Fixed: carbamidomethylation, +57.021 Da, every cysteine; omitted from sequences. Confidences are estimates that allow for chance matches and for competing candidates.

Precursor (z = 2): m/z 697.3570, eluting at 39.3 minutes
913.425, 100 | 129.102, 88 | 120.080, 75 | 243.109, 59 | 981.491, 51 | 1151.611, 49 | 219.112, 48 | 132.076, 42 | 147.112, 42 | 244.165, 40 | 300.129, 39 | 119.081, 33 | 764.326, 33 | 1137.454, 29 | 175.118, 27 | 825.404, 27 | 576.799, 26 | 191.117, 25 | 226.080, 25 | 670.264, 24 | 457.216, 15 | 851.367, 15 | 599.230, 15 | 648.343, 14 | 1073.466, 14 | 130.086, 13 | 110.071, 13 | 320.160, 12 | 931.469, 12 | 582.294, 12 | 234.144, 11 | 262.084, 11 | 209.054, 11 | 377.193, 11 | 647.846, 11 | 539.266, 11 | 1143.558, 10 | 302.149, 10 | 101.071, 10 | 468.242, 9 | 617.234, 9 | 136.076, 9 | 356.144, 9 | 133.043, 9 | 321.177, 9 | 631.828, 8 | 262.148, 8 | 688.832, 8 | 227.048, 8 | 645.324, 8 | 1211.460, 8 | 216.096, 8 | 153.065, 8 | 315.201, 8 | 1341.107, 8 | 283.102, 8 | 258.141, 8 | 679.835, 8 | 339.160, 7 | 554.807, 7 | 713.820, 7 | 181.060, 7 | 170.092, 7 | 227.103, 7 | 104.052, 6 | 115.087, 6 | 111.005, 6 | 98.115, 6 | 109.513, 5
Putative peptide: NQGLGVDKNFSSK (high)
Modifications: none
Molecular formula: C59H96N18O21
Calculated mass: 1392.6997 Da
Precursor mass error: -0.2 ppm
Taxon: Mytilus edulis
Precursor neutral mass: 1392.699 Da
Order not shown by the fragments: N1-Q2, G5-V6, D7-K8
Labelled peaks: 129.10: y1-H2O, 120.08: imm(F), 243.11: b2, 981.49: y9, 1151.61: y11, 147.11: y1, 300.13: b3, 825.40: y7, 226.08: b2-NH3, 130.09: y1-NH3, 582.29: y5, 234.14: y2, 1143.56: b11-NH3, 101.07: imm(Q), 468.24: y4, 321.18: y3, 631.83: y12-NH3^2+, 688.83: parent-NH3^2+, 283.10: b3-NH3

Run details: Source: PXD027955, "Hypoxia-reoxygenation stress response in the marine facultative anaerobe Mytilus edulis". This sample is of Mytilus edulis origin. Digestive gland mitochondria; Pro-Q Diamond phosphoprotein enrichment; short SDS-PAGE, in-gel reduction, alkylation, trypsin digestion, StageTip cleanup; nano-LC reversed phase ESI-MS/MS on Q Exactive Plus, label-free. Conditions of this sample: material: digestive gland mitochondria; extract: phosphoprotein enrichment; treatment: hypoxia-reoxygenation (10 min anoxia, 15 min reoxygenation). Digest: trypsin.